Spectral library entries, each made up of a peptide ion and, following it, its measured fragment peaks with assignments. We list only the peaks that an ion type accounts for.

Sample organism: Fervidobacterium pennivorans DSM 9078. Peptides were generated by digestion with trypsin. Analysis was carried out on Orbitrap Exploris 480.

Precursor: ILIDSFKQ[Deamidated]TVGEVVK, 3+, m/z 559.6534
120.08	100	imm. F
129.10	98	y1-H2O
130.09	15	y1-NH3
147.11	29	y1
199.18	61	a2
227.17	26	b2
246.18	13	y2
286.14	5	int VGE
350.13	5	int DSF
531.32	9	y5
611.84	8	y11++
630.39	5	y6
669.35	14	y12++
725.89	20	y13++
731.43	9	y7
782.44	13	y14++
842.46	6	y8-H2O
860.47	19	y8
988.56	13	y9
1337.70	5	y12
How sure: 99%

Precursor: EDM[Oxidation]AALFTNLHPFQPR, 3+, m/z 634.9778
120.08	36	imm. F
157.13	18	int AL-CO
175.12	10	y1
185.13	15	int AL
233.16	13	int LF-CO
261.16	7	int LF
272.17	11	y2
374.10	61	b3-H2O
392.11	7	b3
403.23	8	int AALF
445.14	16	b4-H2O
516.17	7	b5-H2O
547.29	7	y4
555.30	13	y9++
628.83	17	y10++
644.35	100	y5
685.37	15	y11++
720.89	8	y12++
721.39	10	y12++ isotope
781.41	35	y6
894.50	8	y7
1008.54	10	y8
1109.59	13	y9
1256.66	6	y10
How sure: 99%

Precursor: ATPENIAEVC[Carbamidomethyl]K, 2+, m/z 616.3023
129.10	18	y1-H2O
130.09	10	y1-NH3
133.04	14	imm. C(cam)
145.10	44	a2
147.11	20	y1
173.09	39	b2
181.10	5	int TP-H2O
199.11	53	int TP
209.09	7	int PE-H2O
227.10	60	int PE
228.13	4	int NI
244.09	4	int EN
260.11	5	int VC[Carbamidomethyl]
289.13	6	y2-H2O
307.14	55	y2
341.15	54	int PEN
406.21	29	y3
428.22	6	int ENIA
454.23	16	int PENI
517.25	4	y4-H2O
521.25	4	y9-H2O++
521.75	8	y9-NH3++
525.27	9	int PENIA
530.26	100	y9++
535.26	19	y4
580.79	4	y10++
606.29	64	y5
654.31	21	int PENIAE
719.38	20	y6
816.39	5	y7-NH3
833.42	76	y7
962.46	47	y8
1059.51	47	y9
How sure: 99%